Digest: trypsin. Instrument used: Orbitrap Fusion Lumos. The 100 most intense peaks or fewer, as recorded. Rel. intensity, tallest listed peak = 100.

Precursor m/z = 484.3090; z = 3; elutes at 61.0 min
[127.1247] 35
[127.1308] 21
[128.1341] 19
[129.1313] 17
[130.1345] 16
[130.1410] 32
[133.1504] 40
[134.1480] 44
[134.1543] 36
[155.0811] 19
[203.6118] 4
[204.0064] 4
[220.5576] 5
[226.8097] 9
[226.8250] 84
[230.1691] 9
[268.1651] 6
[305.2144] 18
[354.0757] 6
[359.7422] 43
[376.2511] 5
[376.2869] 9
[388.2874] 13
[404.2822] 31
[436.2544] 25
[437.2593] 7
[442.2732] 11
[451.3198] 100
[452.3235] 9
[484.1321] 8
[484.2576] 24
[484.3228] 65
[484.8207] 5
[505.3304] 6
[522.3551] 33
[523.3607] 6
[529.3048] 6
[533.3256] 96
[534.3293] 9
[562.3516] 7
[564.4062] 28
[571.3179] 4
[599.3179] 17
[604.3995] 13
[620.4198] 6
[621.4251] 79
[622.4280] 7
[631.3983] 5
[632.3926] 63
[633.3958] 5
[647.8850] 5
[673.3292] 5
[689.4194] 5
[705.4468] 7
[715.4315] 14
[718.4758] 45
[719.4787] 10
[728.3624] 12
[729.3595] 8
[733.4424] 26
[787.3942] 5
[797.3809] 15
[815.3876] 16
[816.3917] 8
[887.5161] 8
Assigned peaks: 451.3198 (y1 +K[TMTpro]), 564.4062 (y2 +L), 621.4251 (y3 +G), 718.4758 (y4 +P), 359.7422 (y4++), 404.2822 (b1 +[TMTpro]-V), 533.3256 (b2 +E), 632.3926 (b3 +V), 733.4424 (b4 +T), 887.5161 (b6 +PG), 715.4315 (b4-H2O), 376.2869 (a1), 505.3304 (a2), 604.3995 (a3), 705.4468 (a4), 155.0811 (int. PG), 268.1651 (int. PGL), 305.2144 (intact tag), 127.1247 (reporter), 127.1308 (reporter), 128.1341 (reporter), 129.1313 (reporter), 130.1345 (reporter), 130.1410 (reporter), 133.1504 (reporter), 134.1480 (reporter), 134.1543 (reporter), 452.3235 (y1 isotope), 534.3293 (b2 isotope), 622.4280 (y3 isotope), 633.3958 (b3 isotope), 719.4787 (y4 isotope)
Ranking:
- [TMTpro]-VEVTPGLK[TMTpro], 99%
Formula: C54[13C]14H117N11[15N]4O18; Theoretical neutral mass: 1449.9052 Da; Error: -0.0 ppm; Share of listed intensity explained: 67%; Measured neutral mass: 1449.905 Da